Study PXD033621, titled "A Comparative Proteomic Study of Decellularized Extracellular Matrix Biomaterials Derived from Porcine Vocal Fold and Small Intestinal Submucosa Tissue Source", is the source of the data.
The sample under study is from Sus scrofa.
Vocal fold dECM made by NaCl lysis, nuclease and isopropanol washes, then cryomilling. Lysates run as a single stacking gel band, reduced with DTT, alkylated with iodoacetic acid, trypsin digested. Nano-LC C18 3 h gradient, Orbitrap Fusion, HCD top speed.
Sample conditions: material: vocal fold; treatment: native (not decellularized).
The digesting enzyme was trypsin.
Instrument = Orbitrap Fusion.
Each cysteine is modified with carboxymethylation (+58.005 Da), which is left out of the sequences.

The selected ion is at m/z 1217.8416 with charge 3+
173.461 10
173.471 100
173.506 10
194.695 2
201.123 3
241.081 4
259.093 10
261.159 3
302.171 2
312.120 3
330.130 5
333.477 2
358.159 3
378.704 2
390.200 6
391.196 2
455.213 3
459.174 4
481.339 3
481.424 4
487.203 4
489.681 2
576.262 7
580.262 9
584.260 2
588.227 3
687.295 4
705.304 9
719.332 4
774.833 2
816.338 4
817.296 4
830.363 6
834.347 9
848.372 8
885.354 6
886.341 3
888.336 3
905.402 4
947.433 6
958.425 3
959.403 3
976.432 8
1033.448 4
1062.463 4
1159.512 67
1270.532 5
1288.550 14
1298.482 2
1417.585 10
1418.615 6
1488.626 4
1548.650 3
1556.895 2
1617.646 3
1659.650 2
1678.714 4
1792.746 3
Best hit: FLESGGQEGAGGDDDLEDLEEAEEPDLEEDADQK (99%)
Modified residues: none | Monoisotopic mass: 3650.5027 Da | Precursor mass error: +0.1 ppm | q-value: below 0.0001 | Precursor neutral mass: 3650.503 Da | Residues the ladder does not order: F1-L2, S4-Q7, G12-L16, E17-D18, L19-E20, D30-K34
Fragment ions: 241.081: int EE-H2O, 259.093: int EE, 261.159: b2, 312.120: int EEA-H2O, 330.130: int EEA, 358.159: int DLE, 390.200: b3, 455.213: int EPDL, 459.174: int DDDL, 487.203: int EDLE, 576.262: y5, 580.262: y10^2, 687.295: y6-H2O, 705.304: y6, 719.332: b7, 816.338: y7-H2O, 830.363: b8-H2O, 834.347: y7, 848.372: b8, 905.402: b9, 947.433: y8, 958.425: b10-H2O, 959.403: b10-NH3, 976.432: b10, 1033.448: b11, 1062.463: y9, 1159.512: y10, 1270.532: y11-H2O, 1288.550: y11, 1417.585: y12, 1488.626: y13, 1548.650: b16, 1617.646: y14, 1659.650: b17-H2O, 1792.746: b18